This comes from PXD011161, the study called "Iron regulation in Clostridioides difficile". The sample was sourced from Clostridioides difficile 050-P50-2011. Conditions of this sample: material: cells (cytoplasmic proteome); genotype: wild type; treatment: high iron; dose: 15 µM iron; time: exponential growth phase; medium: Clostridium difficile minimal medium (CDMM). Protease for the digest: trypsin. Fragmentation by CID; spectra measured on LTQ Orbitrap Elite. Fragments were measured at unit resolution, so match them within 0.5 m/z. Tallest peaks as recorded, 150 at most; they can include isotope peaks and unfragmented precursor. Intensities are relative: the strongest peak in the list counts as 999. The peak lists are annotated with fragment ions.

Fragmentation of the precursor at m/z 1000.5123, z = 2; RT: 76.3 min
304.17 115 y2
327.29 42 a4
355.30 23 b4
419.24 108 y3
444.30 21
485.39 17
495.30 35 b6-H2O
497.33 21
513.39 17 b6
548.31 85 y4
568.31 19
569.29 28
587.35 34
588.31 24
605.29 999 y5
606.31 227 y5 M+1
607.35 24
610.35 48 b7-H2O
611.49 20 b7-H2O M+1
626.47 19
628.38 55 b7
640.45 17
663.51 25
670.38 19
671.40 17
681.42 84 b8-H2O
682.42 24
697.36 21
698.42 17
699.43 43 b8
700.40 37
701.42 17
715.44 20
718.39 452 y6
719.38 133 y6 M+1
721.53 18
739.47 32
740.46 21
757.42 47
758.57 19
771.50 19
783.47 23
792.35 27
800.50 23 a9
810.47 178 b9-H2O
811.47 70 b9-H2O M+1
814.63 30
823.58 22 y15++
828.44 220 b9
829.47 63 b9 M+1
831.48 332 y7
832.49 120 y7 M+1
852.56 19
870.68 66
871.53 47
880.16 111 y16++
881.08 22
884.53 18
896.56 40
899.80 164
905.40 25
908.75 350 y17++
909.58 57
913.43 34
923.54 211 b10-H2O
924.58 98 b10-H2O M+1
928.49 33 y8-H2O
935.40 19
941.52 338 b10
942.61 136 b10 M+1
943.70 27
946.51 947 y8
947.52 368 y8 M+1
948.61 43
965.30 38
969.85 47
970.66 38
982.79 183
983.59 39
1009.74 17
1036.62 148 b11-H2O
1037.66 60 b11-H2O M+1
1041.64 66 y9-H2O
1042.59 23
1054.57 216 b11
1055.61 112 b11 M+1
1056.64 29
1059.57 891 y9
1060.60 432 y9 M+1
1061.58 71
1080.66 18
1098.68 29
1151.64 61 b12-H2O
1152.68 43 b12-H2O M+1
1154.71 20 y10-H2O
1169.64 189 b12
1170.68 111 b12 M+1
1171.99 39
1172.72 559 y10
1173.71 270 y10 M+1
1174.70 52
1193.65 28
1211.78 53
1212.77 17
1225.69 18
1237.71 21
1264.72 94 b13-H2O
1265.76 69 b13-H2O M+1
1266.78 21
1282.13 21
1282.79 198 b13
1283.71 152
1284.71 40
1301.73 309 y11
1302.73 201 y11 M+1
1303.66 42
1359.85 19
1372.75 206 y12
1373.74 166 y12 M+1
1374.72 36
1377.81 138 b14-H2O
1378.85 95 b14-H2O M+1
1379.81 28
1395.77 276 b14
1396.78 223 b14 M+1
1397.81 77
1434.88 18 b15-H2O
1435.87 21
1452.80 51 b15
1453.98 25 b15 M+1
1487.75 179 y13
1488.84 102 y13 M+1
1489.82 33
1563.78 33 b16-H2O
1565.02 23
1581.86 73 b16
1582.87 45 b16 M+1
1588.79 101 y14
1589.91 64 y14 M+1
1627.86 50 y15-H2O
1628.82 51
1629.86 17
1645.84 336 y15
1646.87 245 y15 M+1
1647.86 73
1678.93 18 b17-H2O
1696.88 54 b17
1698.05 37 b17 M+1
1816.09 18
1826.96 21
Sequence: ALGIGTDAEIIDLLGEDER
Conf.: almost certain
Modified residues: none | Theoretical neutral mass: 1999.0110 Da | Intensity explained: 83% | Bond coverage: 16 of 18 | Protein: DNA-directed RNA polymerase subunit beta (rpoB, Q18CF1) | Species: Clostridioides difficile | Observed mass: 1999.010 Da